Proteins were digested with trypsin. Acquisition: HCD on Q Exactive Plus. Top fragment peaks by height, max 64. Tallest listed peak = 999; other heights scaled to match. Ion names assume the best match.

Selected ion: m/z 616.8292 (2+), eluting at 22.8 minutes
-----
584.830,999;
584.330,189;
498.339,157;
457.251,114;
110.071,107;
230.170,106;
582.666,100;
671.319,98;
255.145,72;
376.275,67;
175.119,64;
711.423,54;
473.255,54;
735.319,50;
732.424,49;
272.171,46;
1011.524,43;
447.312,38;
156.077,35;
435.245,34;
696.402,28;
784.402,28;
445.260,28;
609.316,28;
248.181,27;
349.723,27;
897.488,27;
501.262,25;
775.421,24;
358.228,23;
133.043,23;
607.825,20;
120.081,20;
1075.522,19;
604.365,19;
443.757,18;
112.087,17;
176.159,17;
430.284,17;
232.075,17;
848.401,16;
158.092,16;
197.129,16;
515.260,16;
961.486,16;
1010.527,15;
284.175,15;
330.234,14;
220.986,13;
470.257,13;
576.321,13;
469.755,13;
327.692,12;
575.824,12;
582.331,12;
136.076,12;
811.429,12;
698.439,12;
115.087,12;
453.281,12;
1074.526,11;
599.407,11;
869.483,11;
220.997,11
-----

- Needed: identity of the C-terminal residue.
  Arginine (R).

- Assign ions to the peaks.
  112.087 immonium R-NH3, 158.092 y1-NH3, 175.119 y1, 230.170 tag ion, 255.145 y2-NH3, 272.171 y2, 330.234 a1, 358.228 b1, 445.260 a2, 473.255 b2, 498.339 y4, 584.830 precursor-CH4SO(2+), 607.825 precursor-H2O(2+), 671.319 b4-CH4SO, 696.402 y6-CH4SO, 735.319 b4, 784.402 b5-CH4SO, 811.429 y7-CH4SO, 848.401 b5, 897.488 b6-CH4SO, 961.486 b6

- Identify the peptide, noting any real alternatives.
  (+229.16)-QDM(+15.99)DIIPR (confident, 99%)

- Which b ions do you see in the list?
  b1, b2, b4, b5 and b6.

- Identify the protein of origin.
  Right-handed parallel beta-helix repeat-containing protein (E8L03_02975, A0ABX6NBI6), residues 71 to 78.

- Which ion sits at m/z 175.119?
  The peak at m/z 175.119 is y1: the last residue (R), charge 1+.

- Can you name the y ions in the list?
  y1, y2 and y4.